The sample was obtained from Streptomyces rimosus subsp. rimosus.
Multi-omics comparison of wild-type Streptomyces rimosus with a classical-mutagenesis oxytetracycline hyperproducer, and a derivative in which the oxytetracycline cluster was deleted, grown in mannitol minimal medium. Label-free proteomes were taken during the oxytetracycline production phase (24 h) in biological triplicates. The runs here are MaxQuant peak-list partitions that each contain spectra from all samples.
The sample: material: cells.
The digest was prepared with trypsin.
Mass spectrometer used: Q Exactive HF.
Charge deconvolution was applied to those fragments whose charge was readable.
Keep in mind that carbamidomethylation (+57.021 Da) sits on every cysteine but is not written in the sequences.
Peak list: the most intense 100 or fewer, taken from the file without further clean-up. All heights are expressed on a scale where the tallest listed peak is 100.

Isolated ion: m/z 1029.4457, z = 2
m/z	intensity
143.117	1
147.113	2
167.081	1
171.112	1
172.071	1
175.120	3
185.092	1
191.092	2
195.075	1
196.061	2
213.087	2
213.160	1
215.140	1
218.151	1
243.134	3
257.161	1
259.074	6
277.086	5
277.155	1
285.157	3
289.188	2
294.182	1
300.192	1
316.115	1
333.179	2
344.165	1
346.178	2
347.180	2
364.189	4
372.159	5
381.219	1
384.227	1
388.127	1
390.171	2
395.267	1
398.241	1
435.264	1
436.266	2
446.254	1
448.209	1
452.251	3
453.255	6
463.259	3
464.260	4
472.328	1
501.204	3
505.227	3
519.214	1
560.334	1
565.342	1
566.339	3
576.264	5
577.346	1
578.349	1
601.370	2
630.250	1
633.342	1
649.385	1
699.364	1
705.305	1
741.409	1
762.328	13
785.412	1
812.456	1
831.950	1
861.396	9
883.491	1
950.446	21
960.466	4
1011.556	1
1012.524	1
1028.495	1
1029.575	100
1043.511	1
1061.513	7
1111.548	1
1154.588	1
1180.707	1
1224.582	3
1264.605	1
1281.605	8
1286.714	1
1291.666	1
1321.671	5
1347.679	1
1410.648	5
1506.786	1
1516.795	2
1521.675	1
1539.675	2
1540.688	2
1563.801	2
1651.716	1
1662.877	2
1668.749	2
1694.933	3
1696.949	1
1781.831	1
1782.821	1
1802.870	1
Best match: EM(ox)LEEEGYTVVGEAGDGEK
Confidence: 99%
PTMs: oxidation on M2
Elemental formula: C85H132N20O37S
Calculated mass: 2056.8783 Da
Bonds covered: 16 of 18
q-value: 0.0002
Organism: Streptomyces rimosus
Order taken from the database: E1-M2, G17-E18
Fragment matches:
147.113	y1
213.087	b2-CH4SO
215.140	internal LE-CO
243.134	internal LE
259.074	b2-H2O
277.086	b2
300.192	internal TVV
316.115	internal EEG
333.179	y3
346.178	internal YTV-H2O
364.189	internal YTV
372.159	b3-H2O
390.171	b3
448.209	y4
463.259	internal YTVV
501.204	b4-H2O
505.227	y5
519.214	b4
576.264	y6
630.250	b5-H2O
705.305	y7
762.328	y8
861.396	y9
960.466	y10
1043.511	y11-H2O
1061.513	y11
1224.582	y12
1281.605	y13
1410.648	y14
1521.675	y15-H2O
1539.675	y15
1540.688	y15 13C
1651.716	y16-NH3
1781.831	y17
1782.821	y17 13C